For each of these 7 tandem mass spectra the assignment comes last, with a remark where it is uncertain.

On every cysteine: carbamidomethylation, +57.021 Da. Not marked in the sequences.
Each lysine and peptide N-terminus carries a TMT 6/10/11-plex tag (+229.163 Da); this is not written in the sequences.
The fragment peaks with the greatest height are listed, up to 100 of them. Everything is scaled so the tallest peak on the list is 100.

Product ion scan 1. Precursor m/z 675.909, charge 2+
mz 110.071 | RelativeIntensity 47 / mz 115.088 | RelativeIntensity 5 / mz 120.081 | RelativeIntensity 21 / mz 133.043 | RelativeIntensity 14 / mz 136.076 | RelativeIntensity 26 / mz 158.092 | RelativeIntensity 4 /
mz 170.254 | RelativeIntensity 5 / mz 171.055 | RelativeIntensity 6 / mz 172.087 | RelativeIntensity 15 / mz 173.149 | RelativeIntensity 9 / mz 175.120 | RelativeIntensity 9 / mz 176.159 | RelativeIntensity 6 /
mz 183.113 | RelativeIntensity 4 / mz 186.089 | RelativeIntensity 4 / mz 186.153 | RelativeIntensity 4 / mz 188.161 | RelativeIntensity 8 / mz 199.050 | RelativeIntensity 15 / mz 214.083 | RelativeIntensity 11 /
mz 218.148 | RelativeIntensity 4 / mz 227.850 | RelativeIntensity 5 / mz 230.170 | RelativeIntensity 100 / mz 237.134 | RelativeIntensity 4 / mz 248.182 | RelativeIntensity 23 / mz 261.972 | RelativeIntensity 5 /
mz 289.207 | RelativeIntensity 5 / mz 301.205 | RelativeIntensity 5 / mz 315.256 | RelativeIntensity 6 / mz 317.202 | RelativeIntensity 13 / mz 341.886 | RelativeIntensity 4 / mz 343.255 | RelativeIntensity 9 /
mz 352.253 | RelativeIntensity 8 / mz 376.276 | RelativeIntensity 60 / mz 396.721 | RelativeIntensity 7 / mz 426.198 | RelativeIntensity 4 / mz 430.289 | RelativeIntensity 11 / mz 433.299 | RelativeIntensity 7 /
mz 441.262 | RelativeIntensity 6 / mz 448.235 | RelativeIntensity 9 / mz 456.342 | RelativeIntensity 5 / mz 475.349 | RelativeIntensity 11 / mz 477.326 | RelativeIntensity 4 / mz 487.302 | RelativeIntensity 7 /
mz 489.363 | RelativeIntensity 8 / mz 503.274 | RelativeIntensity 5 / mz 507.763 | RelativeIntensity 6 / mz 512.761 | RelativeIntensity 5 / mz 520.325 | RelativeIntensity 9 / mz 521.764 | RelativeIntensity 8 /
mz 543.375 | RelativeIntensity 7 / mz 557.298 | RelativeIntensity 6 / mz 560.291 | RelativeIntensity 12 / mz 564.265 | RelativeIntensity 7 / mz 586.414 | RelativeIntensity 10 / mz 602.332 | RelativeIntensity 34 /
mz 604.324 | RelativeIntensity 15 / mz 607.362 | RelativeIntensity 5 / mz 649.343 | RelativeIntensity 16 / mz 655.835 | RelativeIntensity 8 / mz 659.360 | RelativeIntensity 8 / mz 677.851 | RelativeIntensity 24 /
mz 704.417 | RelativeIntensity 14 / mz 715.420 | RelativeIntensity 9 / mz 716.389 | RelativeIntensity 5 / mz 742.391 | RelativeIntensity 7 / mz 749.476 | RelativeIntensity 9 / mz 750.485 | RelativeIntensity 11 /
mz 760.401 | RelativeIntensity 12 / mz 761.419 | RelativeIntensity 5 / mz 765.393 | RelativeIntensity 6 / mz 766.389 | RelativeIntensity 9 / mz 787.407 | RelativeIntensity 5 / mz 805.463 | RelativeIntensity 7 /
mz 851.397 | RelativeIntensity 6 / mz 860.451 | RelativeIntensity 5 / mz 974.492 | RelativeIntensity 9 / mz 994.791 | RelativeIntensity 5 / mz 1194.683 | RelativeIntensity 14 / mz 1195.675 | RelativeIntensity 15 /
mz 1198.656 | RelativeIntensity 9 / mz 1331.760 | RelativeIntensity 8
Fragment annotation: 136.076 imm. Y, 230.170 intact tag, 289.207 a1, 317.202 b1, 376.276 y1, 430.289 b2, 487.302 b3, 489.363 y2, 586.414 y3, 602.332 b4, 749.476 y4, 765.393 b5
ID: SLGDYPLK
Reliability: 85%
Other possibilities: other, 15%
Elemental formula: C57[13C]8H105N11[15N]2O17 | Calculated monoisotopic mass: 1349.7960 Da | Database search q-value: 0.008 | Protein match: Protein phosphatase 1L (PPM1L, Q5SGD2) | Measured neutral mass: 1349.803 Da | Residues the ladder does not order: none

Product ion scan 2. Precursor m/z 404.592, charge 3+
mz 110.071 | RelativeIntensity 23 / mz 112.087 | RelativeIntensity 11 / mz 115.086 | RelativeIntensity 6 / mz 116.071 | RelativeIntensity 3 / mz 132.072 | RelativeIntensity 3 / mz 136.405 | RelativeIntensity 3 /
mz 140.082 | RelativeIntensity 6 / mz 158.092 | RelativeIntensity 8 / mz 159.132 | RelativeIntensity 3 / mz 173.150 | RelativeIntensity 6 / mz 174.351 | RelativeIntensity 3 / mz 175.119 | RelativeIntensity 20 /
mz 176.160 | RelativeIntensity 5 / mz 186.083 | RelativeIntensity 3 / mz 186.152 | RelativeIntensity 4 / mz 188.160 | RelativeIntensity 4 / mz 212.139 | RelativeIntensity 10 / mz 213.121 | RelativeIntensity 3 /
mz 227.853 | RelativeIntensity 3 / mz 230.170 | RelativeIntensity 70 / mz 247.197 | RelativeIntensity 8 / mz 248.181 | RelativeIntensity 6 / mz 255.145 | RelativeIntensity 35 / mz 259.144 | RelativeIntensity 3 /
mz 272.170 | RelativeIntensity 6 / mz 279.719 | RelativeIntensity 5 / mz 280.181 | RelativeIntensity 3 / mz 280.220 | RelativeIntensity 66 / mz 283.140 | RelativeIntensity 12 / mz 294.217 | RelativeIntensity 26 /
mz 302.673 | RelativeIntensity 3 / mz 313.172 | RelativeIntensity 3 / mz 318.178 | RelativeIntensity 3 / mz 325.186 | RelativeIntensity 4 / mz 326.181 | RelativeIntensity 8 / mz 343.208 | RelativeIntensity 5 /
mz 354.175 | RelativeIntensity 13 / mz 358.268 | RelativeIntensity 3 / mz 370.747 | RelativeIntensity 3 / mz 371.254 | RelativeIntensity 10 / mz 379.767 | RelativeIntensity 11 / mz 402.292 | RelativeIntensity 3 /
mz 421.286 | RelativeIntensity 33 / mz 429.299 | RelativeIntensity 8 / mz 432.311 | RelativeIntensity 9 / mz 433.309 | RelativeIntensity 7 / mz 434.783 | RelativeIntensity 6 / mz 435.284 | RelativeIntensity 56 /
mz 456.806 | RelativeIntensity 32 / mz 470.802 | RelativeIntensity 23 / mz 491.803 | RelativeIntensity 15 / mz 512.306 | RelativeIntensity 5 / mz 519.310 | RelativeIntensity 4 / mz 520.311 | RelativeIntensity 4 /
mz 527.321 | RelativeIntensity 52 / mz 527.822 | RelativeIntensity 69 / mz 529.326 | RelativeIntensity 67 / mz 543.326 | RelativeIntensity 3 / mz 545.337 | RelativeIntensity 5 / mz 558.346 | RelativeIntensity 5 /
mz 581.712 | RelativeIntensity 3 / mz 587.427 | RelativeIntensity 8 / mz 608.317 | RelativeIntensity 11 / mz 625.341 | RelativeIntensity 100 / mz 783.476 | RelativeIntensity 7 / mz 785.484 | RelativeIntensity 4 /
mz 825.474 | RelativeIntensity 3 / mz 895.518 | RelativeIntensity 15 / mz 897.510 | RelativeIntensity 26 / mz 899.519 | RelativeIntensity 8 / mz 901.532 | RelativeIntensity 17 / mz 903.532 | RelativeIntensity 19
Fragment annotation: nothing assigned
ID: no confident match
Measured neutral mass: 1210.754 Da

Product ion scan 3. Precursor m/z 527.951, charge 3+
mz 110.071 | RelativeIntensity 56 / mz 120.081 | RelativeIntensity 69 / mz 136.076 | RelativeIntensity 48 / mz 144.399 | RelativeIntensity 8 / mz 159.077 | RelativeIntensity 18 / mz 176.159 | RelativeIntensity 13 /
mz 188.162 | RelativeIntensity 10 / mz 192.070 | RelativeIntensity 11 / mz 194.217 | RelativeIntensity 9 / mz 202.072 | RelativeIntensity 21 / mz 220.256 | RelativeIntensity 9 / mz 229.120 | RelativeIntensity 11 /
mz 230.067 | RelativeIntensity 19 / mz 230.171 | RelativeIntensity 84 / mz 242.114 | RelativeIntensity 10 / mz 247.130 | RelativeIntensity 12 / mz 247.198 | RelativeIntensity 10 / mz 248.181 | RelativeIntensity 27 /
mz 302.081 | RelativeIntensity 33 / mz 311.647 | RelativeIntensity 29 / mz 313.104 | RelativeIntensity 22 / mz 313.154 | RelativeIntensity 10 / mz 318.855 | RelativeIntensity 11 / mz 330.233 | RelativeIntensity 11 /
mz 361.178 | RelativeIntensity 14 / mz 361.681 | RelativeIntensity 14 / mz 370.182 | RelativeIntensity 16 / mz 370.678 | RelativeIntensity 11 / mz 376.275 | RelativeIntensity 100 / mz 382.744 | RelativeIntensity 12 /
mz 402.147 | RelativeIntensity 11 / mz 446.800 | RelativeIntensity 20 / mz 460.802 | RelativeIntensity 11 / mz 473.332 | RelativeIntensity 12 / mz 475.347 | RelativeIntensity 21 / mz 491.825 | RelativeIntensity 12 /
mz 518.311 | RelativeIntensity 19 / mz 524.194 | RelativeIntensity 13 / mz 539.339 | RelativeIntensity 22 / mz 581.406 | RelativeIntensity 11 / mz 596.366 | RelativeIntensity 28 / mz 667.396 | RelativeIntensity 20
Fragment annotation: nothing assigned
ID: unknown
Measured neutral mass: 1580.831 Da

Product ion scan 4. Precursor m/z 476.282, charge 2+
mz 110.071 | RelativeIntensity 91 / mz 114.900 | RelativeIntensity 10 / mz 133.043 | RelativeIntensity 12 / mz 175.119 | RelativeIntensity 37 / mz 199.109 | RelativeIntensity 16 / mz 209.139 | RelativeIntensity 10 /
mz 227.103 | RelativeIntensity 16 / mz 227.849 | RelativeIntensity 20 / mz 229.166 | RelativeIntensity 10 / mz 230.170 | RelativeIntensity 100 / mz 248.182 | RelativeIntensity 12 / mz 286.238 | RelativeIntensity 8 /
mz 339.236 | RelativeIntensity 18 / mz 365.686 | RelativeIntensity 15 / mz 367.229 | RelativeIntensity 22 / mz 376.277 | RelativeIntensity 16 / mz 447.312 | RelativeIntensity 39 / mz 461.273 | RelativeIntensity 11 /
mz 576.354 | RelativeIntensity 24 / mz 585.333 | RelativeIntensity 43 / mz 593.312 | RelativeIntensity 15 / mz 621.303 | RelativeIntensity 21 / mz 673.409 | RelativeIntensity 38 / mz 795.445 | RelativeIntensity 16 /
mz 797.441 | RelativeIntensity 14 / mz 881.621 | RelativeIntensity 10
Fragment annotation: nothing assigned
ID: unidentified
Measured neutral mass: 950.549 Da

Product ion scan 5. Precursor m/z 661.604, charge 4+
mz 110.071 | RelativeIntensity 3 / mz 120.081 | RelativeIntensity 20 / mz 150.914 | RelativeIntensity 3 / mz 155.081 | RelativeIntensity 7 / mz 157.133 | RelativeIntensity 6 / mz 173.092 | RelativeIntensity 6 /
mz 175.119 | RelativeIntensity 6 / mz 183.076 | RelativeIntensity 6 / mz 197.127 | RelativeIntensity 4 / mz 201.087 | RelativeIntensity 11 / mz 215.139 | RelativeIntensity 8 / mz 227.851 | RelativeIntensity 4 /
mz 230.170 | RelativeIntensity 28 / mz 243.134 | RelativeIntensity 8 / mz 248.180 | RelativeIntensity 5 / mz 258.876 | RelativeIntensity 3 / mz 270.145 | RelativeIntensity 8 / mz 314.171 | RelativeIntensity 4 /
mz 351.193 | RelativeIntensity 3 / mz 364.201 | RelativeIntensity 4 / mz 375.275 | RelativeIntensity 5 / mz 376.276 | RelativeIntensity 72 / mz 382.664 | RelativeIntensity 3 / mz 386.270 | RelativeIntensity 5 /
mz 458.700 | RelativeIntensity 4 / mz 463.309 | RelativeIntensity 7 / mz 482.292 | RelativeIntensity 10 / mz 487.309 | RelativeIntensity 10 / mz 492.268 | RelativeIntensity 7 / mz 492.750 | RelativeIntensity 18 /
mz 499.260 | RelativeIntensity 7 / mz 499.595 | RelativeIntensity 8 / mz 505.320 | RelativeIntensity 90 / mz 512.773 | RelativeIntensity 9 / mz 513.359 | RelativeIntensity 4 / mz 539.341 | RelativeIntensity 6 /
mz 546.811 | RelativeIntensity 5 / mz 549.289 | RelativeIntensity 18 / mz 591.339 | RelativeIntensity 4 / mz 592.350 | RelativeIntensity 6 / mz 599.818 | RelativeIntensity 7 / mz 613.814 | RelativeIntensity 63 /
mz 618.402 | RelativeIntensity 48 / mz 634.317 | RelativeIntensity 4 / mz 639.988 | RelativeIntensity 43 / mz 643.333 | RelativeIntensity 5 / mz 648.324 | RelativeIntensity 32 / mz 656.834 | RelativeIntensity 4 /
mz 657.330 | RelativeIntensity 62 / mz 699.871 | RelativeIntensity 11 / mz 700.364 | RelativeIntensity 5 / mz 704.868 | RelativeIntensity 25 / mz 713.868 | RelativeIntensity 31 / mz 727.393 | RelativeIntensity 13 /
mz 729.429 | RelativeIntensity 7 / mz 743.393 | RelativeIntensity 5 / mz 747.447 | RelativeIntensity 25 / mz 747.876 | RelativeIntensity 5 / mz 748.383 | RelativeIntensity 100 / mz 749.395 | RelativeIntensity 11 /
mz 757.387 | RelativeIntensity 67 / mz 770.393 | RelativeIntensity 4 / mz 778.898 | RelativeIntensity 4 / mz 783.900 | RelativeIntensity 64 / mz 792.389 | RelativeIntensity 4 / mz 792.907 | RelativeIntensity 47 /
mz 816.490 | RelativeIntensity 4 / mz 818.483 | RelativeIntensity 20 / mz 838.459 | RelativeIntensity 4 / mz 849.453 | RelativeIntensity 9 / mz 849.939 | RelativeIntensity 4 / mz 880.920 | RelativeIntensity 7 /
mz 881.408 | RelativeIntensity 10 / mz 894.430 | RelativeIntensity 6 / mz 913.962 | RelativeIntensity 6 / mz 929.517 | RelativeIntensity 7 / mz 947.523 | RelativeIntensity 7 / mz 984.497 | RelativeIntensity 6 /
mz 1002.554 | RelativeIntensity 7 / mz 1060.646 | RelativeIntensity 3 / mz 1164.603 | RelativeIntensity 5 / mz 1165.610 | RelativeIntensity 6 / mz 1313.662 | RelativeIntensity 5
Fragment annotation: nothing assigned
ID: no peptide assigned
Measured neutral mass: 2642.387 Da

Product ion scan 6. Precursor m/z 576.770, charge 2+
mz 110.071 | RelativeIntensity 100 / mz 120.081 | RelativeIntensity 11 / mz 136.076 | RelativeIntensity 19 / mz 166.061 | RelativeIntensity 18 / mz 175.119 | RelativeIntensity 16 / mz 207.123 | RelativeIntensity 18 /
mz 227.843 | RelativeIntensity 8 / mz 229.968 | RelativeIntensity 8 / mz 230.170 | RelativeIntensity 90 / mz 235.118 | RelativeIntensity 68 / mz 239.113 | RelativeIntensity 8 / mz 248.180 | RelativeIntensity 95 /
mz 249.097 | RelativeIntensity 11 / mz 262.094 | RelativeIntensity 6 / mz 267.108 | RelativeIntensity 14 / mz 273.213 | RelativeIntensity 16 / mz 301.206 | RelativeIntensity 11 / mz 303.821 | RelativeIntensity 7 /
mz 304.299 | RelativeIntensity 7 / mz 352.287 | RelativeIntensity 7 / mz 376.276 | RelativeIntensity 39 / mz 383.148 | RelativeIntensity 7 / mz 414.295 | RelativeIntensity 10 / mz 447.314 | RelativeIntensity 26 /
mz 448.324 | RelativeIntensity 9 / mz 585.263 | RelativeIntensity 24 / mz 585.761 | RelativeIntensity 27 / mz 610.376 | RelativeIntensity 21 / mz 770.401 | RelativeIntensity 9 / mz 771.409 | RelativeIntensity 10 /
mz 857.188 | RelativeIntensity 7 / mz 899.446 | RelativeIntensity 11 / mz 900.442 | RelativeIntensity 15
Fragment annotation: nothing assigned
ID: not identified
Measured neutral mass: 1151.525 Da

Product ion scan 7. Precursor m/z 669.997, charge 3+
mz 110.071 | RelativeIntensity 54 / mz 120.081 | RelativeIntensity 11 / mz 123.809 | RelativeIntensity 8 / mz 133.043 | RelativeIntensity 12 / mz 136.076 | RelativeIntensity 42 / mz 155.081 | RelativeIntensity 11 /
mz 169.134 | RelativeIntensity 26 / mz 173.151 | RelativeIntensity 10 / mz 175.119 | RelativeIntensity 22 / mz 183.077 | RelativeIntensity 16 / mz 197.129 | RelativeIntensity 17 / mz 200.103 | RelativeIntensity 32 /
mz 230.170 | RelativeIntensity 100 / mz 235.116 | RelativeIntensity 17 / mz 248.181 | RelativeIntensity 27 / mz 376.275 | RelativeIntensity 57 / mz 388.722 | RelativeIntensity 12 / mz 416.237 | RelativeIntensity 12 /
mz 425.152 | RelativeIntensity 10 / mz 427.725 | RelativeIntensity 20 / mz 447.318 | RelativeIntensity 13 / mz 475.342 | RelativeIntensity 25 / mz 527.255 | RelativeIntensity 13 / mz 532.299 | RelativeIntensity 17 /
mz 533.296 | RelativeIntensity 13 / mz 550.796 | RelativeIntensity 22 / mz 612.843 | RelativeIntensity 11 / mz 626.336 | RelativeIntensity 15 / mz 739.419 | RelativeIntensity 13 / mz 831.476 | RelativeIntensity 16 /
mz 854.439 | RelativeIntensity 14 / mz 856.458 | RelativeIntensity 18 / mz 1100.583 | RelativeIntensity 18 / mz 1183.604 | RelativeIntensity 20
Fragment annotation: nothing assigned
ID: no confident match
Measured neutral mass: 2006.969 Da

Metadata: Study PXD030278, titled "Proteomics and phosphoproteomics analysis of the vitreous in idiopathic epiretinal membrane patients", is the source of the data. The sample is from Homo sapiens. The study characterizes the vitreous proteome and phosphoproteome of patients with idiopathic epiretinal membrane, compared with patients with idiopathic macular hole as controls, to find fibrosis-related biomarkers and therapeutic targets. Samples were TMT-labelled and pooled, with parallel reaction monitoring used for verification. Vitreous lysed with protease and phosphatase inhibitors, acetone-precipitated, trypsin-digested, TMT-labelled, high-pH RP fractionated into 9 fractions, IMAC phosphopeptide enrichment; nanoLC-MS/MS on Orbitrap Exploris 480 with FAIMS, DDA HCD. Experimental condition: material: vitreous humor. Enzyme: trypsin. Acquisition details: instrument Orbitrap Exploris 480, fragmentation HCD.